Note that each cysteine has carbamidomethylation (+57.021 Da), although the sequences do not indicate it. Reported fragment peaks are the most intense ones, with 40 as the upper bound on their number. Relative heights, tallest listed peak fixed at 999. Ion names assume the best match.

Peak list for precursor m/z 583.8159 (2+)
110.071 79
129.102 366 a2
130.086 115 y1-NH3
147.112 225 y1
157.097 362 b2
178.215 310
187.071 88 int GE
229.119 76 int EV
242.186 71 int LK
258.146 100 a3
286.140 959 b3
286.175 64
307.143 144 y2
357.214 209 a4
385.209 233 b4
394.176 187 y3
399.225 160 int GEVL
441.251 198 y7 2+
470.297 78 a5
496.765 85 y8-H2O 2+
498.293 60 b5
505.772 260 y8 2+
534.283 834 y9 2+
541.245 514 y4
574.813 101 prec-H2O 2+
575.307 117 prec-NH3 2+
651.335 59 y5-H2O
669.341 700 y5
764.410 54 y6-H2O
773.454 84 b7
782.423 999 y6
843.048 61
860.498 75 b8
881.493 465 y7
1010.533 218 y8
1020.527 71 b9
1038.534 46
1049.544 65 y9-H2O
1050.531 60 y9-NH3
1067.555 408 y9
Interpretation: VGEVLKFSCK (confidence 0.99)
Mods: only the fixed ones; Formula: C52H87N13O15S; Calculated monoisotopic mass: 1165.6165 Da; Share of listed intensity explained: 94%; Bond coverage: 9 of 9; Stretches of unproven order: none

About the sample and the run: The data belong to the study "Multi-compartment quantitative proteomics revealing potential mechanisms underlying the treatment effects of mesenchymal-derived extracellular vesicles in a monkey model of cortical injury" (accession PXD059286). Taxon: Macaca mulatta. Sample details: material: depleted plasma; health: cortical injury of primary motor cortex; time: 14 days after injury (before second infusion). The protease here was trypsin. Spectra were acquired by HCD fragmentation; the instrument was Orbitrap Fusion Lumos.